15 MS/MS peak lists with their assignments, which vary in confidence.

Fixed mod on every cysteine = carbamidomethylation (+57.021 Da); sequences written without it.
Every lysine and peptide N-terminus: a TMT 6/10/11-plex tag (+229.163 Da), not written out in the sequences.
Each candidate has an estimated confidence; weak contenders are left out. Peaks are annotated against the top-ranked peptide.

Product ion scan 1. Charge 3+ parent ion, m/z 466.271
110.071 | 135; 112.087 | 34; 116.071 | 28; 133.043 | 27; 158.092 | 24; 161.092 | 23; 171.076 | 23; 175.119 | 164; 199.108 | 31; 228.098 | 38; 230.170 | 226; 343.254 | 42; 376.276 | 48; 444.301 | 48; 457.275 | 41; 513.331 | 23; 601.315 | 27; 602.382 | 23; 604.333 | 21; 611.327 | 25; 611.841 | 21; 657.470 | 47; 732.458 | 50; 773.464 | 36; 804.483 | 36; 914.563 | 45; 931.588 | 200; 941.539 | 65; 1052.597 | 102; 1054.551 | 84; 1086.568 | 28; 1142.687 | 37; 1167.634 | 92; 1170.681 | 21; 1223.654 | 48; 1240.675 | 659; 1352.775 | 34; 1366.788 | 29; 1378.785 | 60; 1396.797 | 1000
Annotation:
p 1396.797
cleaved tag 230.170
y1 175.119
y7 1054.551
b2 444.301
b1 343.254
immonium R-NH3 112.087
immonium C(cam) 133.043
y1-NH3 158.092
y3-NH3 602.382
b3 604.333
b7++ 611.841
Call: ITCSSSKR (confidence 0.90)
Modified residues: only the fixed ones

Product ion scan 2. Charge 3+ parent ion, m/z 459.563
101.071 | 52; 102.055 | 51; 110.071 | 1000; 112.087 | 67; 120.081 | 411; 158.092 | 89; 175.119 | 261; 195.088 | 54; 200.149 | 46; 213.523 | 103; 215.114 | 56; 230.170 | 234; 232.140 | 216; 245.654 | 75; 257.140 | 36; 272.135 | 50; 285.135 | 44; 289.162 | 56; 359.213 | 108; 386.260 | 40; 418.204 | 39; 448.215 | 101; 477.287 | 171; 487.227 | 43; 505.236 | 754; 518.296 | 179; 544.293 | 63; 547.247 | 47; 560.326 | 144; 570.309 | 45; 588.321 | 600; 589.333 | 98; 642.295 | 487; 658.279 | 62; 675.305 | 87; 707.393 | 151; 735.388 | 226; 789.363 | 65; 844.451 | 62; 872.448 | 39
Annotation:
immonium H 110.071
y5 505.236
b3 588.321
y6 642.295
immonium F 120.081
y1 175.119
cleaved tag 230.170
b4 735.388
y2 232.140
a4 707.393
a3 560.326
b1 359.213
y4 448.215
y1-NH3 158.092
immonium R-NH3 112.087
y7 789.363
a5 844.451
y2-NH3 215.114
int(HG) 195.088
immonium Q 101.071
immonium E 102.055
b3-H2O 570.309
int(FH) 285.135
y5-H2O 487.227
b5 872.448
int(FH-CO) 257.140
Call: ETQFHGSEGR (confidence 0.99)
Modified residues: only the fixed ones

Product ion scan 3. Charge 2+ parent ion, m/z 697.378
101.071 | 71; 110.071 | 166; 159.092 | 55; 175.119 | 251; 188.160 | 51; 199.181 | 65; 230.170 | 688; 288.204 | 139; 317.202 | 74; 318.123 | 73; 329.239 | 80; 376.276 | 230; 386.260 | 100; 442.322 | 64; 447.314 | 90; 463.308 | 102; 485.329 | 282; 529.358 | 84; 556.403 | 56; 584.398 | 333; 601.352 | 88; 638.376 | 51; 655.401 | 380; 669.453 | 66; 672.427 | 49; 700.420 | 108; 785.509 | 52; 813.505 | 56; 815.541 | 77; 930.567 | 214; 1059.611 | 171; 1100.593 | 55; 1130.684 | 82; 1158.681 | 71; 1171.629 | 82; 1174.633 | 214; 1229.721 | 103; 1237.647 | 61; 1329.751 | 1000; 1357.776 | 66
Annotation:
cleaved tag 230.170
y1 175.119
b8 1059.611
b5 700.420
b4 601.352
b1 317.202
y2-NH3 318.123
b6 813.505
a6 785.509
a5 672.427
Call: SLGNVIM(+15.99)VCR (confidence 0.90)
Modified residues: oxidation on M7

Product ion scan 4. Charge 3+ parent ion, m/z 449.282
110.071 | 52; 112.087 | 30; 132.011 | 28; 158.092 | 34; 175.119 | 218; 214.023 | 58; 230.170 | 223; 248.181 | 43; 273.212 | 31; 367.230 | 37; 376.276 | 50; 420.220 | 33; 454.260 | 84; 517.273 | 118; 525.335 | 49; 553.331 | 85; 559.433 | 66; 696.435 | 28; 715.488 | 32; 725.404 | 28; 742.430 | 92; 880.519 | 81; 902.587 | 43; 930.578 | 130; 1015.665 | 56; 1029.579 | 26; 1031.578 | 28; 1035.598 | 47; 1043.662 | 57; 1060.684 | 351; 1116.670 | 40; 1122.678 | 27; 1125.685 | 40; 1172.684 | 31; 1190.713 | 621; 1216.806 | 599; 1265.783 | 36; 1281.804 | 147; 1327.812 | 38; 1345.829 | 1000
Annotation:
p 1345.829
cleaved tag 230.170
y1 175.119
b4 930.578
b5 1043.662
a5 1015.665
a4 902.587
y1-NH3 158.092
b2 715.488
immonium R-NH3 112.087
Call: QKSQLQR (confidence 0.90)
Modified residues: only the fixed ones

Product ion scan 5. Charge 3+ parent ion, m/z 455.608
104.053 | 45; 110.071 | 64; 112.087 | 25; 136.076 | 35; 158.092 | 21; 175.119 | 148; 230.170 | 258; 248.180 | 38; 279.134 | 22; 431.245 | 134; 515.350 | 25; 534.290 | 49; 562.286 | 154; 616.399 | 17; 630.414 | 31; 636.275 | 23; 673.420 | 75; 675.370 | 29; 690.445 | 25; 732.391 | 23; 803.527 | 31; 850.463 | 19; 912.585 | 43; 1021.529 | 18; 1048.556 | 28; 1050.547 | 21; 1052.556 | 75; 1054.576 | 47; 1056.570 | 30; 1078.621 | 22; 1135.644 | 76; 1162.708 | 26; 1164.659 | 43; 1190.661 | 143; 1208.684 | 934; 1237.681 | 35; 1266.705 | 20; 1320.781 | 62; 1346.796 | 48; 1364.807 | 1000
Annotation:
p 1364.807
cleaved tag 230.170
b4 562.286
y1 175.119
b3 431.245
y4-NH3 673.420
a4 534.290
immonium M 104.053
y5 803.527
b5 675.370
y2-NH3 515.350
immonium R-NH3 112.087
y4 690.445
b6 732.391
y8 1078.621
y1-NH3 158.092
y3-NH3 616.399
Call: GGSMLGTKR (confidence 0.99)
Modified residues: only the fixed ones

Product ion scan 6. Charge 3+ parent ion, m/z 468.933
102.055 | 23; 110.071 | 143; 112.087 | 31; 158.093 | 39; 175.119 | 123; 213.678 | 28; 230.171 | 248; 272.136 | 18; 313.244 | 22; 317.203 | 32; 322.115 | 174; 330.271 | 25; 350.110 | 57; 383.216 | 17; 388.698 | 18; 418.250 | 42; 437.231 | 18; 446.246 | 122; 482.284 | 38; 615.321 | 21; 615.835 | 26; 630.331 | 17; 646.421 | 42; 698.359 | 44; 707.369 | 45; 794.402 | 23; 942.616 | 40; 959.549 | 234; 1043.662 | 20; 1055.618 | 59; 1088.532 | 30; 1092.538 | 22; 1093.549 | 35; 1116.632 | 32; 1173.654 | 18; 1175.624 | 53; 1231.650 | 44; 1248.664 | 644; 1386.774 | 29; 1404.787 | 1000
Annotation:
p 1404.787
cleaved tag 230.171
y7 959.549
y1 175.119
b2 446.246
y4 646.421
a2 418.250
y1-NH3 158.093
b1 317.203
b6 1116.632
immonium R-NH3 112.087
b8++ 615.835
immonium E 102.055
b7 1173.654
y3-NH3 272.136
b4 630.331
Call: SEPSEKGGR (confidence 0.99)
Modified residues: only the fixed ones

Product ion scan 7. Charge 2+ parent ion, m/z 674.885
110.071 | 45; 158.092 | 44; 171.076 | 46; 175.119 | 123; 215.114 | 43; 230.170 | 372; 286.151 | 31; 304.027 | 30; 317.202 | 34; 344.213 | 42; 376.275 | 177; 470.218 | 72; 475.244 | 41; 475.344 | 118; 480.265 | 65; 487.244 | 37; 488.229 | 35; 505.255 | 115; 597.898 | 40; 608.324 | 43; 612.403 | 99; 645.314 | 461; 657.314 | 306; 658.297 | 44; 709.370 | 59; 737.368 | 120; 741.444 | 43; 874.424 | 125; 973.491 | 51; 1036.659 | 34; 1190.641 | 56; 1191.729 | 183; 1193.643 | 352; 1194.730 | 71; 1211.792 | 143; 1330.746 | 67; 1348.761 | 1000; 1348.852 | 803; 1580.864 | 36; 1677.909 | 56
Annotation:
p 1348.761
cleaved tag 230.170
y1 376.275
b5 874.424
b4 737.368
y2 475.344
y3 612.403
b2 480.265
a4 709.370
b6 973.491
immonium H 110.071
y4 741.444
b3 608.324
b1 317.202
Call: SYQEHVK (confidence 0.99)
Modified residues: only the fixed ones

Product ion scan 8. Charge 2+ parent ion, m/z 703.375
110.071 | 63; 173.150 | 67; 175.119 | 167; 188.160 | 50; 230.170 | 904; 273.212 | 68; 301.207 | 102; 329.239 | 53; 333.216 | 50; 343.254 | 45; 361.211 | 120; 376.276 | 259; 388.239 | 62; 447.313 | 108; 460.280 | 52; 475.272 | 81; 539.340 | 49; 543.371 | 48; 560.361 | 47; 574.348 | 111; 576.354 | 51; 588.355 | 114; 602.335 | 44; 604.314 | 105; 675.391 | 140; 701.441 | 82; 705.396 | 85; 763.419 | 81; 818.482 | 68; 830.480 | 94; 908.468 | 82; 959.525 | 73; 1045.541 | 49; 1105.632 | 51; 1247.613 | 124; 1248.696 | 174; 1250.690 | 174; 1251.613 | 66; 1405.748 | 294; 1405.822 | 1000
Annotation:
cleaved tag 230.170
p 1405.748
y1 376.276
b1 361.211
b2 460.280
a1 333.216
y6 1045.541
y2 539.340
Call: MVEDYYK (confidence 0.90)
Modified residues: only the fixed ones

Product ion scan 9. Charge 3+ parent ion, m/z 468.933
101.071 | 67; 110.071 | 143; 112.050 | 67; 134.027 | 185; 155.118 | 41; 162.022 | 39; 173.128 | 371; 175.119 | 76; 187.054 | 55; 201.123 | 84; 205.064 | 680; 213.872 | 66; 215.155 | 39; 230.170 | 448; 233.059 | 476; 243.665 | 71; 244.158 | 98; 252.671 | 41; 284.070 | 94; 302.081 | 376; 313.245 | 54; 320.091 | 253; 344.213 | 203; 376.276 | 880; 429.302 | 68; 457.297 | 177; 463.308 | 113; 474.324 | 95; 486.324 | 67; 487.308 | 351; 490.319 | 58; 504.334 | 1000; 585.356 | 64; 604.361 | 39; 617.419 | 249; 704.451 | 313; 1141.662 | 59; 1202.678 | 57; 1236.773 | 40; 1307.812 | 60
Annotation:
y1 376.276
cleaved tag 230.170
b1 344.213
b2 457.297
a2 429.302
immonium Q 101.071
b3 585.356
y2 490.319
y3 604.361
Call: NIQTDNNK (confidence 0.99)
Modified residues: only the fixed ones

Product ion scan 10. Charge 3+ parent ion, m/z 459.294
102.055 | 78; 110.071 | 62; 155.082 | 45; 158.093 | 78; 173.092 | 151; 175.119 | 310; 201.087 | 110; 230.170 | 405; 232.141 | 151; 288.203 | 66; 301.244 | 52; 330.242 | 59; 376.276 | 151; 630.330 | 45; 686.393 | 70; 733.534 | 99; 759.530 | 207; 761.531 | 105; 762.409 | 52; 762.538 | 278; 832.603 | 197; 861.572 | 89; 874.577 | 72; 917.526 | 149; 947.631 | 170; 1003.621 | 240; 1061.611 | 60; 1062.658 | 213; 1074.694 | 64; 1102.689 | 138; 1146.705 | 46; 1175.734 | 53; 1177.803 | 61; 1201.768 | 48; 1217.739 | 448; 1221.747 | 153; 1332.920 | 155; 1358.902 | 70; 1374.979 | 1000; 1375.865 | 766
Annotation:
p 1375.865
cleaved tag 230.170
y1 175.119
b5 1003.621
b6 1102.689
y1-NH3 158.093
immonium E 102.055
b4 874.577
a6 1074.694
b7 1201.768
Call: TVSKEVVR (confidence 0.90)
Modified residues: only the fixed ones

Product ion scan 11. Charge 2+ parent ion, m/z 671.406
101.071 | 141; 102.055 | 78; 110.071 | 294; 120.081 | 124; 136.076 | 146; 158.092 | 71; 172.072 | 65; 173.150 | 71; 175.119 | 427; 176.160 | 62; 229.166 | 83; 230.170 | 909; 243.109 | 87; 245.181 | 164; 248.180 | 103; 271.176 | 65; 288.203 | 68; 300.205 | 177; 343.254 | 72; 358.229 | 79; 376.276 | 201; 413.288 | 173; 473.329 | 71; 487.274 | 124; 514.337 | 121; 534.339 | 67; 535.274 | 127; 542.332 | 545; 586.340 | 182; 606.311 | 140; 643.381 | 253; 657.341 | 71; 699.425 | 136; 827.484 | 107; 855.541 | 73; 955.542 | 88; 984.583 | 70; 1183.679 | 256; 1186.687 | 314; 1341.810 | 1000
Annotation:
p 1341.810
cleaved tag 230.170
y1 175.119
b3 586.340
immonium Q 101.071
b4 699.425
b2 487.274
b5 827.484
b6 955.542
b1 358.229
immonium E 102.055
y7 855.541
y1-NH3 158.092
y8 984.583
y2 288.203
y2-NH3 271.176
Call: QEVLQQVLR (confidence 0.99)
Modified residues: only the fixed ones

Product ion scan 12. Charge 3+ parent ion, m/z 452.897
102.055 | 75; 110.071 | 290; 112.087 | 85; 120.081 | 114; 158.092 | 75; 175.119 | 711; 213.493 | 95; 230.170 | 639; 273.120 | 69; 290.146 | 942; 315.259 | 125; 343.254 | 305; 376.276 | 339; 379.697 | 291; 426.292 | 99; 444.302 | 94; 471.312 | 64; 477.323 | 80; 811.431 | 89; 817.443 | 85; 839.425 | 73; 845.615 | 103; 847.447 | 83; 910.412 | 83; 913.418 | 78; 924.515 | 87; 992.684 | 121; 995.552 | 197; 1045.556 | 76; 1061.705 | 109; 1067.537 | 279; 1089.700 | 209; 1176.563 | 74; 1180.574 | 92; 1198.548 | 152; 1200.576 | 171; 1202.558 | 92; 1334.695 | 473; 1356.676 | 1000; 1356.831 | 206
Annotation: none made
Call: none found

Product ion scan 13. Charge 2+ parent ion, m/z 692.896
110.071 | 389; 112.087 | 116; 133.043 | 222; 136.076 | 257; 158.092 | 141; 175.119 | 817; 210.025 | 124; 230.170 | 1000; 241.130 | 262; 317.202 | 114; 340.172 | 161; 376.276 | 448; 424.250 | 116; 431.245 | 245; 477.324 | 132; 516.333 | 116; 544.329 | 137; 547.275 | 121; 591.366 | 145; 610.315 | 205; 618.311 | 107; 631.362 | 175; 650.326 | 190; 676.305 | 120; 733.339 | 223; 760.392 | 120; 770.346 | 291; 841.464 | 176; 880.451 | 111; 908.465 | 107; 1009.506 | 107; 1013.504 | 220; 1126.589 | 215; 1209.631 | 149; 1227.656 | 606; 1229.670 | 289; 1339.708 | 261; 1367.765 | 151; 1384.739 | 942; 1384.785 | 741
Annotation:
cleaved tag 230.170
p 1384.785
y1 376.276
immonium Y 136.076
b2 431.245
y5 841.464
b4 631.362
y3 591.366
b3 544.329
y2 477.324
a3 516.333
b1 317.202
b6 908.465
b7 1009.506
Call: SNLSYNTK (confidence 0.95)
Modified residues: only the fixed ones

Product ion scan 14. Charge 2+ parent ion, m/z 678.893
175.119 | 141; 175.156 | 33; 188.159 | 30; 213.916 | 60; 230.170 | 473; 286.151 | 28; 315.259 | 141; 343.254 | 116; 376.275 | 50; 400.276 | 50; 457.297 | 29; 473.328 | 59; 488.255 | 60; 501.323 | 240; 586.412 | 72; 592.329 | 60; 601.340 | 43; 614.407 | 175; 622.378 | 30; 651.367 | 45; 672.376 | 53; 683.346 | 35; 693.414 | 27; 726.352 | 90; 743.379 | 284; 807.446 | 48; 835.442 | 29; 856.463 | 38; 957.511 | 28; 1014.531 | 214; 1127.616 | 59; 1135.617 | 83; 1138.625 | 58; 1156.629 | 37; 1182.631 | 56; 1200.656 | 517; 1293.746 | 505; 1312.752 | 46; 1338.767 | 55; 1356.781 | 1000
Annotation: none made
Call: unknown

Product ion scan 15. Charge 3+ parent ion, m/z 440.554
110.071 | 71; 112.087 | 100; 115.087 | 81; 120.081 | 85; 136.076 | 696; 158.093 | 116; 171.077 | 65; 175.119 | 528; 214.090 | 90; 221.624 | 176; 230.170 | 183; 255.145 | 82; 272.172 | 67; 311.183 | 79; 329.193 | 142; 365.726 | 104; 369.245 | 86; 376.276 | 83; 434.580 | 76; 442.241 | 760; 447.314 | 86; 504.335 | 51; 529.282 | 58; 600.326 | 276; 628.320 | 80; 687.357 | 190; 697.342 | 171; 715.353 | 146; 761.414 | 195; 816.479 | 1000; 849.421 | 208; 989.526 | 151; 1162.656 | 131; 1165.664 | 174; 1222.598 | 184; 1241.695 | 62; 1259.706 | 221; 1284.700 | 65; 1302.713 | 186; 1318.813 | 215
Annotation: none made
Call: no reliable match

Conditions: Species of origin: Homo sapiens. Biopsies lysed in 8 M urea, homogenized, reduced/alkylated, trypsin digested, TMT-11plex labelled and pooled; offline reverse-phase fractionation (discovery cohort); TiO2 phosphopeptide enrichment; Easy nLC 1200 nanoflow LC on Q Exactive HF-X, HCD; MaxQuant search. Digestion: trypsin. Recorded on Q Exactive HF-X. Fragments with a clear isotope pattern were recalculated as singly charged ions.